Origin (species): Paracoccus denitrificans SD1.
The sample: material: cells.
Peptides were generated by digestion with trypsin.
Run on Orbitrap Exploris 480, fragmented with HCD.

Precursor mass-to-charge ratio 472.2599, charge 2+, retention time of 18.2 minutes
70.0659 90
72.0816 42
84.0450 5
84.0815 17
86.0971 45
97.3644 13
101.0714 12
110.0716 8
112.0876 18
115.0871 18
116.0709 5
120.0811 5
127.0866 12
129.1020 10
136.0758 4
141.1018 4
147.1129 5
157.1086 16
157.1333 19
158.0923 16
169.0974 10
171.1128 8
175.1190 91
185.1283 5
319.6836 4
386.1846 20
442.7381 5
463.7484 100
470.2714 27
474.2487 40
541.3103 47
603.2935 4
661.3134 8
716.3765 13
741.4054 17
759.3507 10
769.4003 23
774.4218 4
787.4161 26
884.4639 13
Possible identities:
  RALEAPMR [very high, 99%]
Mods: none
Share of listed intensity explained: 76%
Bond coverage: 7 of 7
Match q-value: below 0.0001
Residues the ladder does not order: none
Assigned peaks: immonium P 70.07 | immonium E-H2O 84.05 | immonium L/I 86.10 | immonium R-NH3 112.09 | internal AP-CO 141.10 | y1-H2O 157.11 | internal AL-CO 157.13 | y1-NH3 158.09 | internal AP 169.10 | y1 175.12 | internal AL 185.13 | b6^2 319.68 | y3-NH3 386.18 | precursor-NH3^2 463.75 | b4 470.27 | y4 474.25 | b5 541.31 | y5 603.29 | y6 716.38 | a7 741.41 | b7 769.40 | y7 787.42